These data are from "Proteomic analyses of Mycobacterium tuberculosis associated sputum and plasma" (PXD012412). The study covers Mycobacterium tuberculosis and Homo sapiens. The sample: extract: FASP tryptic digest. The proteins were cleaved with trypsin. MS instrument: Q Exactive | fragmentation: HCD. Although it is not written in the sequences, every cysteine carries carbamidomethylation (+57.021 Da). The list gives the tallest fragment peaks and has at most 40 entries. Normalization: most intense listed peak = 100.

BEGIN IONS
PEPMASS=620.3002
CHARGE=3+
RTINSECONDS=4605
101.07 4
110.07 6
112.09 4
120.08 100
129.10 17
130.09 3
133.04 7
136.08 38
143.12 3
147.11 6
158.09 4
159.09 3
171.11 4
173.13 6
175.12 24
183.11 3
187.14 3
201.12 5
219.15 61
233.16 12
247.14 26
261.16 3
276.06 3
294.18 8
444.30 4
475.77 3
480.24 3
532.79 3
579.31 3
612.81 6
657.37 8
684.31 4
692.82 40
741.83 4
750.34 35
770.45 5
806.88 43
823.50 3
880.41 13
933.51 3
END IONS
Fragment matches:
* 120.08 = Imm-F
* 219.15 = a2
* 806.88 = y12(2+)
* 692.82 = y10(2+)
* 136.08 = Imm-Y
* 750.34 = y11(2+)
* 247.14 = b2
* 175.12 = y1
* 880.41 = y13(2+)
* 233.16 = internal FL-CO
* 657.37 = y5-NH3
* 133.04 = Imm-C(cam)
* 612.81 = y9(2+)
* 770.45 = y6-NH3
* 112.09 = Imm-R-NH3
* 444.30 = y3
* 741.83 = y11-NH3(2+)
* 684.31 = y10-NH3(2+)
* 532.79 = y8(2+)
* 276.06 = internal DC
* 933.51 = y7-NH3
* 475.77 = y7(2+)
* 261.16 = internal FL
Assignment: VFLDCCNYITELRR, 99%
Mods: only the fixed ones; Elemental formula: C80H127N23O24S2; Theoretical neutral mass: 1857.8866 Da; Error: -4.2 ppm; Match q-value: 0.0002; Observed mass: 1857.879 Da; Stretches of unproven order: Y8-E11, L12-R13